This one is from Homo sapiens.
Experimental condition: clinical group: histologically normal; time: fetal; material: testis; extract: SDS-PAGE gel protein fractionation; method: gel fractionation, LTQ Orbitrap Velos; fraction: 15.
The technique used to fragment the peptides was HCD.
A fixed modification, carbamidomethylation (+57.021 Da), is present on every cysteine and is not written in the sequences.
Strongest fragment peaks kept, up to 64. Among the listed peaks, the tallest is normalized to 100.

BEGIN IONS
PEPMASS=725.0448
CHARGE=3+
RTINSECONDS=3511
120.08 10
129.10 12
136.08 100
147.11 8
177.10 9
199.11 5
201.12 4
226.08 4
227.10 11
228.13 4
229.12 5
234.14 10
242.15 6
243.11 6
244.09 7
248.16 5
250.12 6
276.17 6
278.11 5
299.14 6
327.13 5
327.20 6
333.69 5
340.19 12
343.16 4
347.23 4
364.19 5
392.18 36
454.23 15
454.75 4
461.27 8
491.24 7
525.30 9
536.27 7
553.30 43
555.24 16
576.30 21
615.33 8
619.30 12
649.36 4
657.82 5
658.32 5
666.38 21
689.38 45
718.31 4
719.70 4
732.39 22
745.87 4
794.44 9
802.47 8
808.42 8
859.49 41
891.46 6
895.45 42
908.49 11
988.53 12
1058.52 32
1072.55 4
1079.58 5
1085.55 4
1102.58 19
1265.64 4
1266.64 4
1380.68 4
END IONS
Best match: PELNVIQNYNEGIIDNLSK
How sure: very strong, 99%
Other possibilities: nothing close
PTMs: none
Molecular formula: C95H153N25O33
Calculated mass: 2172.1063 Da
Mass error: +2.9 ppm
Intensity explained: 65%
Taxon: Homo sapiens
Precursor neutral mass: 2172.113 Da
Order not shown by the fragments: P1-E2
Fragment matches:
imm(Y): 136.08
y6: 689.38
b5: 553.30
y8: 859.49
b6: 666.38
y5: 576.30
y10: 1102.58
b4: 454.23
b3: 340.19
y9: 988.53
y1-H2O: 129.10
b2: 227.10
b8: 908.49
y2: 234.14
a5: 525.30
b7: 794.44
y1: 147.11
y7: 802.47
y4: 461.27
internal NE: 244.09
b5-NH3: 536.27
b8-NH3: 891.46
internal LNV: 327.20
internal QN: 243.11
internal NY-CO: 250.12
internal IQ: 242.15
internal NY: 278.11
a2: 199.11
internal ID: 229.12
internal IDN: 343.16
b6-NH3: 649.36
internal NE-H2O: 226.08
internal LN: 228.13
y3: 347.23
y10-NH3: 1085.55
y11 isotope: 1266.64
y11: 1265.64
internal LS: 201.12